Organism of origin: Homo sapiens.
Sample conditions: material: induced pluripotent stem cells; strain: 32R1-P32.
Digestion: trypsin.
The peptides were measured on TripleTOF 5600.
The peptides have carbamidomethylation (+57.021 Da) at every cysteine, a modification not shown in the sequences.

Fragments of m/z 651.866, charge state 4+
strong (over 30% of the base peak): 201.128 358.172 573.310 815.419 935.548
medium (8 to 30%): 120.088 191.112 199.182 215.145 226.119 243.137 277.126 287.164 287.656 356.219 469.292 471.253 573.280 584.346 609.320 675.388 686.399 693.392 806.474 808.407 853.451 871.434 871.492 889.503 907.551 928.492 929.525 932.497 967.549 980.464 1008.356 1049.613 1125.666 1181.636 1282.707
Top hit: DLELLSSLLPQLTGPVLELPEATR
Chance of being right: 0.90
PTMs: none
Monoisotopic mass: 2603.4422 Da
Bond coverage: 8 of 23
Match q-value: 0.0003
From protein: Lysine-specific demethylase 5C (KDM5C, P41229)
Location: 1373-1396
Species: Homo sapiens
Neutral mass: 2603.435 Da
Residues whose order the peaks leave open: D1-L4, L5-S6, S7-L8, L9-L12, G14-V16, E18-L19, P20-R24
Ions assigned:
y5	573.31
y7	815.42
y8	928.49
y11	1181.64
y12	1282.71
y18(2+)	967.55
b4	471.25
b8	871.49
b8-H2O	853.45
internal LEL	356.22